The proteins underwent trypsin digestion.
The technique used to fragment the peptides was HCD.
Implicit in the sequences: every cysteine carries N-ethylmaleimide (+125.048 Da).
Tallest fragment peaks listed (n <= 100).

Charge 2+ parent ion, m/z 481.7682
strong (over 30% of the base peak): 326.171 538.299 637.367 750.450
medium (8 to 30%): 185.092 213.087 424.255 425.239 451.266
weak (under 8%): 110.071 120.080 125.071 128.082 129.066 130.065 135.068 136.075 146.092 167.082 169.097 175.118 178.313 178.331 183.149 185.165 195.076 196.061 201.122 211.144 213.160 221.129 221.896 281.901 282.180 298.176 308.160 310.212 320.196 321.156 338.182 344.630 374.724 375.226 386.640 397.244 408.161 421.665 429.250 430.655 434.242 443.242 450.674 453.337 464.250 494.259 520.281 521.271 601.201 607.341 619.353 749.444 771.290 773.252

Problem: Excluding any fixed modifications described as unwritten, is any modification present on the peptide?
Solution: None.

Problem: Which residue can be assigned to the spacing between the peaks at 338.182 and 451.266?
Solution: A gap of 113.084 fits leucine or isoleucine (L/I), residue mass 113.084.

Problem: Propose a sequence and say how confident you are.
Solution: DPLVSLYR, 0.99

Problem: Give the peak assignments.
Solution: 538.299 -> y(4); 637.367 -> y(5); 326.171 -> b(3); 750.450 -> y(6); 185.092 -> a(2); 213.087 -> b(2); 424.255 -> y(7)++; 425.239 -> b(4); 451.266 -> y(3); 175.118 -> y(1); 185.165 -> int(LV-CO); 308.160 -> b(3)-H2O; 183.149 -> int(PL-CO); 211.144 -> int(PL); 338.182 -> y(2); 397.244 -> a(4); 321.156 -> y(2)-NH3; 136.075 -> immonium Y; 298.176 -> a(3); 213.160 -> int(LV); 619.353 -> y(5)-H2O; 310.212 -> int(PLV); 521.271 -> y(4)-NH3; 434.242 -> y(3)-NH3; 195.076 -> b(2)-H2O; 494.259 -> b(5)-H2O; 607.341 -> b(6)-H2O; 201.122 -> int(SL)

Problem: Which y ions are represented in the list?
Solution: y1, y2, y3, y4, y5, y6 and y7.

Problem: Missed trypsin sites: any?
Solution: It has none.

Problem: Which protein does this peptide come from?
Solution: Cation/H+ exchanger (Rt10032_c07g3023, A0A511KGF4, Rhodotorula toruloides), residues 609 to 616; it is shared, with other genes numbering 3.